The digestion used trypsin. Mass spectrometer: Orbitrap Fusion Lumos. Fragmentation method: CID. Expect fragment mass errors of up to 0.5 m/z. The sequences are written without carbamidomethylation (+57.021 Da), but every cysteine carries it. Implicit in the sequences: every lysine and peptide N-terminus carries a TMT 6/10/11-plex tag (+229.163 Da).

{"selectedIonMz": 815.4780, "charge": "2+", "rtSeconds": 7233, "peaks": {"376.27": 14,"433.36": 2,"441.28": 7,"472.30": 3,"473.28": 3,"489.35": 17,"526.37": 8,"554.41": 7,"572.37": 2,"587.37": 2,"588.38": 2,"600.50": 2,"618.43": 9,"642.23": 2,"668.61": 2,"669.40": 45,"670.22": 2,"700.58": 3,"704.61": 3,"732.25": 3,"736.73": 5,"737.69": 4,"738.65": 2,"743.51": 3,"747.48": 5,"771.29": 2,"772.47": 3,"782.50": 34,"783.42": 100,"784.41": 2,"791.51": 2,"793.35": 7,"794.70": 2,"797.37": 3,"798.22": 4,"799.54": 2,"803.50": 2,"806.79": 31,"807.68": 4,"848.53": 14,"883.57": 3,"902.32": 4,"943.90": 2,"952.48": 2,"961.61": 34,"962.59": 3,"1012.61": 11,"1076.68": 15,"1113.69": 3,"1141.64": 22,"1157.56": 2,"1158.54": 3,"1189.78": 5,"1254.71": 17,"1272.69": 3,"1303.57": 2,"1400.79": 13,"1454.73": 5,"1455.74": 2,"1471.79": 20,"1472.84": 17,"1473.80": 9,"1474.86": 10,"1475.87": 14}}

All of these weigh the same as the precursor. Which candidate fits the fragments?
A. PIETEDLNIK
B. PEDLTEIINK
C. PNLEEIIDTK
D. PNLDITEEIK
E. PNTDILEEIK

D, that is, PNLDITEEIK. Matches among the b and y ions: 7 for A, 4 for B, 7 for C, 17 for D and 11 for E.

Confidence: 0.99
Peak annotations:
376.27  y1 +K
489.35  y2 +I
618.43  y3 +E
747.48  y4 +E
848.53  y5 +T
961.61  y6 +I
1076.68  y7 +D
1189.78  y8 +L
441.28  b2 +PN
554.41  b3 +L
669.40  b4 +D
782.50  b5 +I
883.57  b6 +T
1012.61  b7 +E
1141.64  b8 +E
1254.71  b9 +I
600.50  y3-18
526.37  a3
1113.69  a8
806.79  p-18(2+)
670.22  b4 13C
962.59  y6 13C